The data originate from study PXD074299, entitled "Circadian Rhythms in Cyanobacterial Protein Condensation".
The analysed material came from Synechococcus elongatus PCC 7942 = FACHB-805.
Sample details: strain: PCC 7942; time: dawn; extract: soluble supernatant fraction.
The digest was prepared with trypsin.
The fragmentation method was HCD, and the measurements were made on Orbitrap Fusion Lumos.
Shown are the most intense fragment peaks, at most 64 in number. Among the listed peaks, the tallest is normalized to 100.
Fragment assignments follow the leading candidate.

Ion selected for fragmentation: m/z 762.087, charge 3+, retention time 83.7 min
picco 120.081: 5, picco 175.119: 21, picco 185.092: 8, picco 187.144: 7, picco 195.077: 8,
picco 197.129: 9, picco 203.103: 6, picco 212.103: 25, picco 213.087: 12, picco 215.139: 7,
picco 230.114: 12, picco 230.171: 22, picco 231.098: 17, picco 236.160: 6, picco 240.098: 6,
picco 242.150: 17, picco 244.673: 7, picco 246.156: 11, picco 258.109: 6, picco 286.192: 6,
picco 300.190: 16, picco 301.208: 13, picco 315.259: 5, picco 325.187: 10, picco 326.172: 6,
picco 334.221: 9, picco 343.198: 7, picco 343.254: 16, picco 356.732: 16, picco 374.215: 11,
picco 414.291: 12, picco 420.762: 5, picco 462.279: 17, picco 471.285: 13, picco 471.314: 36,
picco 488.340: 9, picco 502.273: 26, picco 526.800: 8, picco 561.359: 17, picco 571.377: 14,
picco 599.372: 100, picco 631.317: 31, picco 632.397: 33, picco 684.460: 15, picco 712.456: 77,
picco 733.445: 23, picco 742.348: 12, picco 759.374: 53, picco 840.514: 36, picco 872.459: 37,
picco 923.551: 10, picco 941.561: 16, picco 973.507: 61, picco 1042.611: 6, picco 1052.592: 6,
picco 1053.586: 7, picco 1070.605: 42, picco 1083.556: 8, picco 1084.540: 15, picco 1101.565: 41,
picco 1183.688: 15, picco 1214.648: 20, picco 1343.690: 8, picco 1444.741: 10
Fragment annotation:
- y1 +R, 175.119
- y2 +A, 246.156
- y3 +Q, 374.215
- y4 +Q, 502.273
- y5 +E, 631.317
- y6 +Q, 759.374
- y7 +L, 872.459
- y8 +T, 973.507
- y9 +Q, 1101.565
- y10 +L, 1214.648
- y11 +E, 1343.690
- y12 +T, 1444.741
- b1 +[TMT6plex]-L, 343.254
- b2 +Q, 471.314
- b3 +Q, 599.372
- b4 +I, 712.456
- b5 +Q, 840.514
- b6 +T, 941.561
- b7 +E, 1070.605
- b8 +L, 1183.688
- y6-NH3, 742.348
- y9-H2O, 1083.556
- y9-NH3, 1084.540
- b6-H2O, 923.551
- b7-H2O, 1052.592
- b7-NH3, 1053.586
- a1, 315.259
- a3, 571.377
- a4, 684.460
- a7, 1042.611
- int. TL-CO, 187.144
- int. TL-H2O, 197.129
- int. TE-CO, 203.103
- int. QT-H2O, 212.103
- int. TE-H2O, 213.087
- int. TL, 215.139
- int. QT, 230.114
- int. TE, 231.098
- int. QE-H2O, 240.098
- int. QI, 242.150
- int. QE, 258.109
- int. IQT-H2O, 325.187
- int. IQT, 343.198
- whole tag, 230.171
Putative peptide: [TMT6plex]-LQQIQTELQTLQEQQAR
P(correct): 99%
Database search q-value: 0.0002
Protein: Chaperone protein ClpB 2 (clpB2, O34209)
Taxon: Synechococcus elongatus
Precursor neutral mass: 2283.239 Da
Residues whose order the peaks leave open: none